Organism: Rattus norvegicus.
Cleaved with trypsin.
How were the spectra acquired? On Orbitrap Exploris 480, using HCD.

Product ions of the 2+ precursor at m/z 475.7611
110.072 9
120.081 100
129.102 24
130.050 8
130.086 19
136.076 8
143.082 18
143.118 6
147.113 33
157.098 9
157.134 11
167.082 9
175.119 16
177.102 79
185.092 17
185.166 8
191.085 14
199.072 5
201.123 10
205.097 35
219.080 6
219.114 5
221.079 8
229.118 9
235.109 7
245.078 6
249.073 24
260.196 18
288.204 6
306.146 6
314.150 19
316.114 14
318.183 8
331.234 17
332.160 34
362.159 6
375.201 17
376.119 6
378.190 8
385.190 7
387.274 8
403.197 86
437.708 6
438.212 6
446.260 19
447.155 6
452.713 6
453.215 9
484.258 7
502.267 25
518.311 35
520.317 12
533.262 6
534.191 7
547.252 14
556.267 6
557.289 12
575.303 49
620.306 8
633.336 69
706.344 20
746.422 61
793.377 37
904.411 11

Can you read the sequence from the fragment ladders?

Since the precursor at m/z 475.7611 has charge 2+, its neutral mass is 949.508 Da.

y ions in order from the C-terminus, measured from water plus a proton (19.018):
y1 175.119: +156.101 = R
y2 288.204: +113.085 = L/I
y3 387.274: +99.070 = V
y4 518.311: +131.037 = M
y5 633.336: +115.025 = D
y6 746.422: +113.086 = L/I
Step from the final y ion to the whole peptide (MH+): 204.09 = tentatively F + G, order unknown

Here is the b series, read from the N-terminus and starting from a proton (1.007):
b2 205.097: +204.090 = tentatively F + G, order unknown
b3 318.183: +113.086 = L/I

What the steps support is [gap 204.090]LDMVLR; they leave the rest open. L = Leu or Ile.

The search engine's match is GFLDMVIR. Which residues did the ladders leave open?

GF weighs 204.090, for the gap of 204.090.
Its calculated mass is 949.506 Da, and the precursor gives 949.508.

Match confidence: 0.99
Marked peaks: 120.081 imm(F), 175.119 y(1), 177.102 a(2), 205.097 b(2), 288.204 y(2), 318.183 b(3), 387.274 y(3), 518.311 y(4), 633.336 y(5), 746.422 y(6)